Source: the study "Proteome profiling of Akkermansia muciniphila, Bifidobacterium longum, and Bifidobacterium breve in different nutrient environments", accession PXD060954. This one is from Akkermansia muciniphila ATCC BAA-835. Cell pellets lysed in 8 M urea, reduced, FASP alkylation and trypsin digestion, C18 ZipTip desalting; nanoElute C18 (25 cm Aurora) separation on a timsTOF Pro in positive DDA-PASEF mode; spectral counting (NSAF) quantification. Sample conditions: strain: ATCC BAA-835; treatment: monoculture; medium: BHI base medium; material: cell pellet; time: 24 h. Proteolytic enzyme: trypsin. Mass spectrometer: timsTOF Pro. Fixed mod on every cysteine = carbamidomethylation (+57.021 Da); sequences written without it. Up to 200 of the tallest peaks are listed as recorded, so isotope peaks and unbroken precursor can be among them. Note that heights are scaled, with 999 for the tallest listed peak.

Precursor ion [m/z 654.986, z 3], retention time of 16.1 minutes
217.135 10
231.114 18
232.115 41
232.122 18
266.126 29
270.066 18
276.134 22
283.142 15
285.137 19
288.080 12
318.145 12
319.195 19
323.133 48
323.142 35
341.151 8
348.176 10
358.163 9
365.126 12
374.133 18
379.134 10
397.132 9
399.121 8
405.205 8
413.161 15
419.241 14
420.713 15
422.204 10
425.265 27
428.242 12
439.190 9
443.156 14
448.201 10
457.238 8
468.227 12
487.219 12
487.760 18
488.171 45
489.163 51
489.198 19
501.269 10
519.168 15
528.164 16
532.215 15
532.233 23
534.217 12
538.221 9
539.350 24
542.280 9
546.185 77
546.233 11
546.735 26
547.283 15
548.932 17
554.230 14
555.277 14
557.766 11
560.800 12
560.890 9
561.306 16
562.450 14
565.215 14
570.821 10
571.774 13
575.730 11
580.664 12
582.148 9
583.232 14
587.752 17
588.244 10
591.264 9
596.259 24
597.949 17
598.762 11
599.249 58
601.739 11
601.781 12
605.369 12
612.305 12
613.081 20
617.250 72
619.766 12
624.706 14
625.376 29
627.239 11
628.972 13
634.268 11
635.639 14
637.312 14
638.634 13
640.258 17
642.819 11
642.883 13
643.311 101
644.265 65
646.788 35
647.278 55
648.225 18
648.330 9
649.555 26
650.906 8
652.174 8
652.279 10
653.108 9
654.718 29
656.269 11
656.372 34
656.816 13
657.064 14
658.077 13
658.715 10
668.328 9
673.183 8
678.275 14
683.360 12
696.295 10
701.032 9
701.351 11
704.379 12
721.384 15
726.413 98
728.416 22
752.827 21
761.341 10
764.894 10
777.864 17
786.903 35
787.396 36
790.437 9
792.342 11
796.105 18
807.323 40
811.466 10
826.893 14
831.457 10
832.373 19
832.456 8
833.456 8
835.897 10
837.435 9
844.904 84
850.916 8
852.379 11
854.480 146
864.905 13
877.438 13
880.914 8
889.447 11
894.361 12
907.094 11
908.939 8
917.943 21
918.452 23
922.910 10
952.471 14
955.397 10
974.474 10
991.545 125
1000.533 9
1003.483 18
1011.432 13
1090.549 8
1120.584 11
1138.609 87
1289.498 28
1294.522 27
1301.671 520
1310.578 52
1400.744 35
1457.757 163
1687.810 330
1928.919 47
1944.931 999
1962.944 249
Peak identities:
  425.265 y3 +LHR
  625.376 y5 +SI
  726.413 y6 +T
  854.480 y7 +Q
  991.545 y8 +H
  1138.609 y9 +F
  1301.671 y10 +Y
  1400.744 y11 +V
  1457.757 y12 +G
  786.903 y13^2 +D
  1687.810 y14 +D
  917.943 y15^2 +F
  276.134 b2 +QF
  487.760 y8-17^2
  1120.584 y9-18
  560.800 y9-18^2
  642.819 y10-17^2
  835.897 y14-17^2
  908.939 y15-18^2
  374.133 b3-17
  488.171 b4-18
  489.163 b4-17
  546.185 b5-17
  644.265 b6-18
  807.323 b7-18
  955.397 b8-17
  546.233 b9-18^2
  761.341 b13-17^2
  1962.944 parent
  266.126 int. HQ
  288.080 int. DDG
  561.306 y9-18^2 13C
  918.452 y15^2 13C
First choice: QFDDGVYFHQTSILHR
Conf.: firm
Calculated mass: 1961.9384 Da; Backbone bonds with an ion: 12 of 15; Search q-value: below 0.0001; Protein match: Xylose isomerase (Amuc_0018, B2UL76); Observed mass: 1961.936 Da